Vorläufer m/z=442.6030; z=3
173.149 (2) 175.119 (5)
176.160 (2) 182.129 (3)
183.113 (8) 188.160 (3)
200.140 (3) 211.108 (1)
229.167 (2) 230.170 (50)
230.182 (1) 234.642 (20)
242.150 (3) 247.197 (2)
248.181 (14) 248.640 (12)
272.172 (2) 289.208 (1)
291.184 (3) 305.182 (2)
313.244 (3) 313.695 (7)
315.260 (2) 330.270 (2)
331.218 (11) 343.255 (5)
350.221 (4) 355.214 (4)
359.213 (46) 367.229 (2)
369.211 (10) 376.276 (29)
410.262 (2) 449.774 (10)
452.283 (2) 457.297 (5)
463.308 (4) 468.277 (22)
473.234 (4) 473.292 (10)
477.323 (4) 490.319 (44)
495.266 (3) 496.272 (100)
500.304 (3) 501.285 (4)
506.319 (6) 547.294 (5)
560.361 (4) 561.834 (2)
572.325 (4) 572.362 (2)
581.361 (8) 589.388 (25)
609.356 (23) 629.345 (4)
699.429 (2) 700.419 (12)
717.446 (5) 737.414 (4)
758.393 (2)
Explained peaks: b2+ (496.272); cleaved tag (230.170); b1+ (359.213); y2+ (490.319); y1+ (376.276); y3+ (589.388); b3+ (609.356); a2+ (468.277); y4-NH3+ (700.419); b2++ (248.640); a1+ (331.218); b4++ (369.211); y2-NH3+ (473.292); a3+ (581.361); y4+ (717.446); b4+ (737.414); int(IQ) (242.150); b3++ (305.182); y3-NH3+ (572.362)
Candidate sequences:
- (tmt)-EHIQVNK(tmt) [99%]
Modified residues: a TMT 6/10/11-plex tag on the N-terminus and a TMT 6/10/11-plex tag on K7
Elemental formula: C53[13C]8H102N14[15N]2O16
Calculated mass: 1324.7869 Da
Bond coverage: 6 of 6
From protein: Large ribosomal subunit protein uL22 (RPL17, P18621)
Position in protein: 115-121
Taxon: Homo sapiens
Measured neutral mass: 1324.787 Da
Peptide ends: one end was not made by the enzyme
Order not shown by the fragments: none

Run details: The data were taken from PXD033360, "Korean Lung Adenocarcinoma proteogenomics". The sample was sourced from Homo sapiens. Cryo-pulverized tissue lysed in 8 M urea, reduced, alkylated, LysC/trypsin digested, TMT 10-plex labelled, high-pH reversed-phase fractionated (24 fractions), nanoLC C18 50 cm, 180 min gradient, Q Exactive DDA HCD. Sample details: material: lung tissue; clinical group: never-smoker lung adenocarcinoma without EGFR or ALK alteration; extract: tryptic peptides, high-pH reversed-phase fraction, global proteome; fraction: 15. Proteolysis was carried out with trypsin. Acquisition details: instrument Q Exactive, fragmentation HCD.